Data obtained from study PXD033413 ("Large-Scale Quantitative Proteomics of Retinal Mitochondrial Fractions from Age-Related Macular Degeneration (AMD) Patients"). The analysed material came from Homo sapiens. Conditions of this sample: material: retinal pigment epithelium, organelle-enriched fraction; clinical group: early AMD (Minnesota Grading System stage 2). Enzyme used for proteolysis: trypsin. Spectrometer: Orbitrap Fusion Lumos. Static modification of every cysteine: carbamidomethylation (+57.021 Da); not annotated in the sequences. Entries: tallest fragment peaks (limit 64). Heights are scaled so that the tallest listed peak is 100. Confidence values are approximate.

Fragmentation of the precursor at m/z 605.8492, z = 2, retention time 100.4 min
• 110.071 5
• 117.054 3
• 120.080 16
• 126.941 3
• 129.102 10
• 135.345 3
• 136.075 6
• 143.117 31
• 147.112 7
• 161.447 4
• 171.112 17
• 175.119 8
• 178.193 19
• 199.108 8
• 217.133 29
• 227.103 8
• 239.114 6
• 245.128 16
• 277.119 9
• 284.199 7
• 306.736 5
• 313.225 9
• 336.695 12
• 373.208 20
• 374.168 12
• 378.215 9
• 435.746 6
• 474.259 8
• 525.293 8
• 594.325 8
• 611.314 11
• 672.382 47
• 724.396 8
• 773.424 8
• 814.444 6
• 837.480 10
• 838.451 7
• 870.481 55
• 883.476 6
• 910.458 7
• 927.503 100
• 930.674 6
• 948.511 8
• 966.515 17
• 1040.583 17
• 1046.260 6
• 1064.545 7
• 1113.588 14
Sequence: GIIGPTPWLTR (firm, 99%)
Chemical formula: C57H91N15O14; Calculated mass: 1209.6870 Da; Mass error: -2.6 ppm; Intensity explained: 50%; Bonds covered: 6 of 10; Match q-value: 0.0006; Organism: Homo sapiens; Order not fixed by the main ion series: G1-I2, P7-T10
Peak labels: 143.117 [a2]; 171.112 [b2]; 175.119 [y1]; 199.108 [internal-PT]; 284.199 [b3]; 336.695 [y5(2+)]; 378.215 [y6-H2O(2+)]; 435.746 [y7(2+)]; 672.382 [y5]; 773.424 [y6]; 870.481 [y7]; 927.503 [y8]; 1040.583 [y9]